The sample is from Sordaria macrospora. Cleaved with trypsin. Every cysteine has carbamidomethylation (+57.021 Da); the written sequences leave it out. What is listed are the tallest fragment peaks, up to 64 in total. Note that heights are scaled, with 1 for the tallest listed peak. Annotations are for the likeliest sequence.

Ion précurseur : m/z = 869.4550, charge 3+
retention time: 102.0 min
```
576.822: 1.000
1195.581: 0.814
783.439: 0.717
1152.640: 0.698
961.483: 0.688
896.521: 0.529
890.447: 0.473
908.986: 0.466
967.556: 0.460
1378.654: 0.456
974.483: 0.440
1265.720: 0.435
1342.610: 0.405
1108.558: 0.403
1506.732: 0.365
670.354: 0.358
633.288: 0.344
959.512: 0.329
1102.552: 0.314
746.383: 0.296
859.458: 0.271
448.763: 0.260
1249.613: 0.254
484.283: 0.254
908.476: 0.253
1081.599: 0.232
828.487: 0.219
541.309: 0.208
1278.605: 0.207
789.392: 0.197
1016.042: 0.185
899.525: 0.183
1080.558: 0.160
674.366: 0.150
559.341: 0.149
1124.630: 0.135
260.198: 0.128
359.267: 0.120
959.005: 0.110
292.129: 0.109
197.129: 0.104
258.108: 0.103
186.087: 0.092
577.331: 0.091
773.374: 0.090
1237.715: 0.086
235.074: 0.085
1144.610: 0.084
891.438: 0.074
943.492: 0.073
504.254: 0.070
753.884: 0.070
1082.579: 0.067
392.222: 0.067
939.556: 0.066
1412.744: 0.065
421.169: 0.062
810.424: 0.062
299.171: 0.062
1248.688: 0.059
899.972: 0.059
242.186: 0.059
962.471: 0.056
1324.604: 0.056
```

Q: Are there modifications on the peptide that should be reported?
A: No, there is none to report.

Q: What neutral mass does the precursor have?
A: A neutral mass of 2605.343 Da follows from (m/z − 1.00728) × 3.

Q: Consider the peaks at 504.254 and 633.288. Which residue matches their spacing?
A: Taking the difference yields 129.034, in agreement with glutamate (E), residue mass 129.043.

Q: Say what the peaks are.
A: 1378.654: y11; 974.483: y8; 1506.732: y12; 670.354: b12-H2O++; 633.288: y5; 1102.552: y9; 746.383: y6; 859.458: y7; 1249.613: y10; 908.476: y15++; 959.005: y16++; 773.374: b7-H2O; 504.254: y4; 753.884: y12++; 1082.579: b10-H2O; 421.169: int YQE; 810.424: y13++; 899.972: y15-NH3++

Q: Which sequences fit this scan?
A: VGYQELTPVLKEFQDLIENNTR - confident